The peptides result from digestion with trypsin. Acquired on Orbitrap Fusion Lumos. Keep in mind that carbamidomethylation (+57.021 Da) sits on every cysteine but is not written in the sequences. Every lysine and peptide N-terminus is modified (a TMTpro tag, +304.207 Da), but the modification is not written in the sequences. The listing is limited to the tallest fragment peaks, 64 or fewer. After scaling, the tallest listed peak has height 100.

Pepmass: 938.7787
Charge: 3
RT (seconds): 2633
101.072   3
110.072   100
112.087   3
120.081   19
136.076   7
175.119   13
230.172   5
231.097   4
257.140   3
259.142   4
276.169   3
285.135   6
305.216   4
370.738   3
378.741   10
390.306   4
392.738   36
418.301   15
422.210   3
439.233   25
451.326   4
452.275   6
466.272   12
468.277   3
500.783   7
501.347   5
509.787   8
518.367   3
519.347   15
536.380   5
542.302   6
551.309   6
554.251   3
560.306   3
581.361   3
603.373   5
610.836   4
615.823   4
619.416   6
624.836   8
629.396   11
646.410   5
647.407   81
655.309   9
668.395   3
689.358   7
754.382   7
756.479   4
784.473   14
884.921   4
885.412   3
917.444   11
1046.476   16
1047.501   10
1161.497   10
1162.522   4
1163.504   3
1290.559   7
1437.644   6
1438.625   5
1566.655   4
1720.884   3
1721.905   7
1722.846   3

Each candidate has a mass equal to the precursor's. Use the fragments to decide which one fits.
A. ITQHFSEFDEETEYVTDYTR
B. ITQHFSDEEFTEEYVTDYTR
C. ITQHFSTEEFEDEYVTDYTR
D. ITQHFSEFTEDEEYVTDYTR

C, which is ITQHFSTEEFEDEYVTDYTR. Series b and y, matched ions: 16 for A, 16 for B, 23 for C and 17 for D.

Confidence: 99%
Matched peaks: 101.072 imm Q, 110.072 imm H, 112.087 imm R-NH3, 120.081 imm F, 136.076 imm Y, 175.119 y1, 231.097 int(TE), 257.140 int(HF-CO), 259.142 y2-NH3, 276.169 y2, 285.135 int(HF), 305.216 intact tag, 390.306 a1, 392.738 b4^2, 418.301 b1, 422.210 y3-NH3, 439.233 y3, 466.272 b5^2, 500.783 b6-H2O^2, 501.347 b2-H2O, 509.787 b6^2, 519.347 b2, 551.309 b7-H2O^2, 554.251 y4, 560.306 b7^2, 615.823 b8-H2O^2, 619.416 a3, 624.836 b8^2, 629.396 b3-H2O, 647.407 b3, 655.309 y5, 689.358 b9^2, 754.382 y6, 784.473 b4, 884.921 b12^2, 917.444 y7, 1046.476 y8, 1161.497 y9, 1290.559 y10, 1437.644 y11, 1566.655 y12